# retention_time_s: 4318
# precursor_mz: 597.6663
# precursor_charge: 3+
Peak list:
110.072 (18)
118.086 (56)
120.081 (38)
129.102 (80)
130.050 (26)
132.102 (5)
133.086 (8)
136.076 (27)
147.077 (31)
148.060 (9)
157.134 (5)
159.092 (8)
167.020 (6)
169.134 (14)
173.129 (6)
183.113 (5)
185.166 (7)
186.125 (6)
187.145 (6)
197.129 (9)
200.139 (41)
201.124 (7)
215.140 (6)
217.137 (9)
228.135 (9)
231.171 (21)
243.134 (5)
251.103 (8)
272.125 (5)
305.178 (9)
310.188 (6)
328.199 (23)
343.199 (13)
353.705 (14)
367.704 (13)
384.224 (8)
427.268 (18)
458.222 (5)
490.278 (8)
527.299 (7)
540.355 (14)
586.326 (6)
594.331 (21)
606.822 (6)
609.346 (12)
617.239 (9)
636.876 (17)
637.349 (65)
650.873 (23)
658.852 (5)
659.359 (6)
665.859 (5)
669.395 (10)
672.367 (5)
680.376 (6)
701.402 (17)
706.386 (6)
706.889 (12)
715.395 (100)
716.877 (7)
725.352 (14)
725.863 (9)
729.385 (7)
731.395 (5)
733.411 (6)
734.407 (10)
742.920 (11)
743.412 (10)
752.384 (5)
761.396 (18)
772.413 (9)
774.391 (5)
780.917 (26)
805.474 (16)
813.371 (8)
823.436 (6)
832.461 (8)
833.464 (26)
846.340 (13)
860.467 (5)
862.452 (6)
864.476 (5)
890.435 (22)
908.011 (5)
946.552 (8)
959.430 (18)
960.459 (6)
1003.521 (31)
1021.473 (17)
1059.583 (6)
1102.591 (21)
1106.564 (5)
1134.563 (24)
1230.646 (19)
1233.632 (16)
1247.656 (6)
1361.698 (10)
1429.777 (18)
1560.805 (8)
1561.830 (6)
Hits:
#1 AKQVIEYARQLEMIV: 0.99
Modified residues: none
Monoisotopic mass: 1789.9760 Da
Precursor error: +0.6 ppm
Explained intensity: 34%
Species: Homo sapiens
Residues whose order the peaks leave open: A8-R9
Labelled peaks: {"118.086": "y1", "136.076": "Y immonium", "183.113": "b2-NH3", "200.139": "b2", "231.171": "y2", "310.188": "b3-H2O", "328.199": "b3", "427.268": "b4", "540.355": "b5", "586.326": "y5-H2O", "594.331": "b10²⁺", "650.873": "b11²⁺", "669.395": "b6", "706.386": "b12-H2O²⁺", "706.889": "b12-NH3²⁺", "715.395": "b12²⁺", "772.413": "b13-NH3²⁺", "780.917": "b13²⁺", "832.461": "b7", "860.467": "y14²⁺", "1059.583": "b9", "1233.632": "y10-H2O", "1429.777": "b12", "1560.805": "b13"}

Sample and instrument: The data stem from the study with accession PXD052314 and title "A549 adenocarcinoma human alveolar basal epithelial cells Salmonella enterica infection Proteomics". The study's record names Escherichia coli and Homo sapiens. The study asks whether proteasome-derived peptides act as antimicrobial defense peptides and how proteasome composition changes during bacterial infection. A549 lung epithelial cells were infected with Salmonella enterica for 1 or 4 hours in triplicate and analysed by whole-cell shotgun proteomics, peptidomics of proteasome-derived peptides (MAPP) and proteasome pull-down proteomics. Recorded for this sample: strain: A549; material: cells. No protease was used to prepare these peptides. Instrument and fragmentation method: Orbitrap Exploris 480, HCD.